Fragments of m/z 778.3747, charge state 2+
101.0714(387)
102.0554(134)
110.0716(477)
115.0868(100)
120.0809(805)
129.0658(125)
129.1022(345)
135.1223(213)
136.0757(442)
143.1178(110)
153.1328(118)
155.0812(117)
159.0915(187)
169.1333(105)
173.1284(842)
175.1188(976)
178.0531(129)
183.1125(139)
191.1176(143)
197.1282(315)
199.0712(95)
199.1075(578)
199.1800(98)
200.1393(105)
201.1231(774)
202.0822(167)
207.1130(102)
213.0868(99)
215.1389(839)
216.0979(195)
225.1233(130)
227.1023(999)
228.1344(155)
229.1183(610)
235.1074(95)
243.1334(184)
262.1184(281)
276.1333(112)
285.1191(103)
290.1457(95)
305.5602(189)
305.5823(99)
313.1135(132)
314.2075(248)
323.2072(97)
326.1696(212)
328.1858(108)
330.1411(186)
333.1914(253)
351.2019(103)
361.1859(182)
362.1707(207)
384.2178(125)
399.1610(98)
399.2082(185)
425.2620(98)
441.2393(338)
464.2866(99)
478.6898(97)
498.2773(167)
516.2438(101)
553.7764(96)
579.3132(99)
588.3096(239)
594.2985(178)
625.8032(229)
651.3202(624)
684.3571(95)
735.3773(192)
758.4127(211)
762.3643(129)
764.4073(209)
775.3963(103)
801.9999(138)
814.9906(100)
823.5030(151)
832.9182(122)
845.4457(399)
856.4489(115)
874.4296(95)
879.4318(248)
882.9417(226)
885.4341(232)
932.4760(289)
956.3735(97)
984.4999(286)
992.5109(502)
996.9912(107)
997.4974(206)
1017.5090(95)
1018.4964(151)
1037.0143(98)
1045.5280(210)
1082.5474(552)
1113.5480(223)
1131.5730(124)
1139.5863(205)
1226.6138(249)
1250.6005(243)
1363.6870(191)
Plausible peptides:
#1 NSQSFFSGLFGGSSK(+6.02)	near certain
Modifications: a heavy SILAC label on K15
Calculated monoisotopic mass: 1554.7410 Da
Explained intensity: 19%
Backbone bonds with an ion: 11 of 14
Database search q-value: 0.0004
From protein: Alpha-soluble NSF attachment protein (Napa, Q9DB05)
Position in protein: 23-37
Protein's organism: Mus musculus
Measured neutral mass: 1554.735 Da
Residues the ladder does not order: N1-S2, G12-S14
Fragment assignments:
  120.0809 imm(F)
  992.5109 y10
  845.4457 y9
  101.0714 imm(Q)
  441.2393 y5
  1226.6138 y12
  588.3096 y6
  135.1223 y1-18
  758.4127 y8
  1139.5863 y11
  330.1411 b3
  202.0822 b2
  313.1135 b3-17
  384.2178 y4
  153.1328 y1
  351.2019 y7(2+)
  399.1610 b4-18

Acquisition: The analysed material came from Mus musculus. Conditions of this sample: treatment: pulsed SILAC heavy lysine diet. Cleaved with trypsin. Fragmentation by HCD.